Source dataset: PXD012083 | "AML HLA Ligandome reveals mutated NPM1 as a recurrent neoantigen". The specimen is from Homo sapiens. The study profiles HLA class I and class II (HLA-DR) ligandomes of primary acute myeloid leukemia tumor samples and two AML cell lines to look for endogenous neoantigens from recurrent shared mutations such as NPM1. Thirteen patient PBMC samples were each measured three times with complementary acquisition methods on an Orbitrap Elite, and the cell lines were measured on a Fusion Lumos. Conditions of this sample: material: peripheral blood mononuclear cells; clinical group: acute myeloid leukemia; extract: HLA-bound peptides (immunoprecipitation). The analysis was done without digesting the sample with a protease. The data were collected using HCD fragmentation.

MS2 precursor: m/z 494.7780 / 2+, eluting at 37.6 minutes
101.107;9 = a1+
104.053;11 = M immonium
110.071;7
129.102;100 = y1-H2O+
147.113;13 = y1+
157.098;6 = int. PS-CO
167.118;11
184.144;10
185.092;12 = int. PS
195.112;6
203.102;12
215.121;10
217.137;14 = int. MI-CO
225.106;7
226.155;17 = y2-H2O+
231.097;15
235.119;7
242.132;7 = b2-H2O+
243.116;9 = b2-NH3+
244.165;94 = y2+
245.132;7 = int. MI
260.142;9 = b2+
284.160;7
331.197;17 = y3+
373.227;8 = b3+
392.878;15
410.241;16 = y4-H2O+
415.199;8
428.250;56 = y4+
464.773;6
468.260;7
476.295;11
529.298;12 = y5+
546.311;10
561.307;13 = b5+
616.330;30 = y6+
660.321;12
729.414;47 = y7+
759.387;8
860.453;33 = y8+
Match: KMISTPSPK, probability 0.99
Mods: none
Monoisotopic mass: 987.5423 Da
Error: -0.9 ppm
Cleavages seen: 8 of 8
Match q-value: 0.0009
Protein: Nuclear cap-binding protein subunit 3 (NCBP3, Q53F19)
Location: 409-417
Neutral mass: 987.541 Da
Residues whose order the peaks leave open: none